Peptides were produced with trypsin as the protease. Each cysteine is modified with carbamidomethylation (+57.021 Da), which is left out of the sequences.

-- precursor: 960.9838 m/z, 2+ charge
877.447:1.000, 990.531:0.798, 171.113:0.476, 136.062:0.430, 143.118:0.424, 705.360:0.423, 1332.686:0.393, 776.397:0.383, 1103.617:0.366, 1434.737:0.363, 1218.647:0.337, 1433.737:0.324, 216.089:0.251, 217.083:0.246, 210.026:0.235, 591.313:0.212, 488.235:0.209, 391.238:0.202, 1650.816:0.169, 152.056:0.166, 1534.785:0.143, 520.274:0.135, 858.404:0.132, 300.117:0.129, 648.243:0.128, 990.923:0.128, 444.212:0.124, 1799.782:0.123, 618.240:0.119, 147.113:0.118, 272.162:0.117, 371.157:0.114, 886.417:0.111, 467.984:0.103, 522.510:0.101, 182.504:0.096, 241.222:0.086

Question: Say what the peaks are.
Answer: 147.113 y1, 391.238 y3, 520.274 y4, 591.313 y5, 705.360 y6, 776.397 y7, 877.447 y8, 990.531 y9, 1103.617 y10, 1218.647 y11, 1332.686 y12, 1433.737 y13, 1534.785 y14, 171.113 b2, 272.162 b3, 488.235 b5, 143.118 a2, 217.083 int. TD, 444.212 int. TNDL, 1434.737 y13 isotope

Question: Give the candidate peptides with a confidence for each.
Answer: AVTDTTNDLLTANAEMLK [very strong]

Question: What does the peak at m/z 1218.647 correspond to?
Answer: The ion observed at m/z 1218.647 is y11. It represents the last 11 residues (DLLTANAEMLK), charge 1+.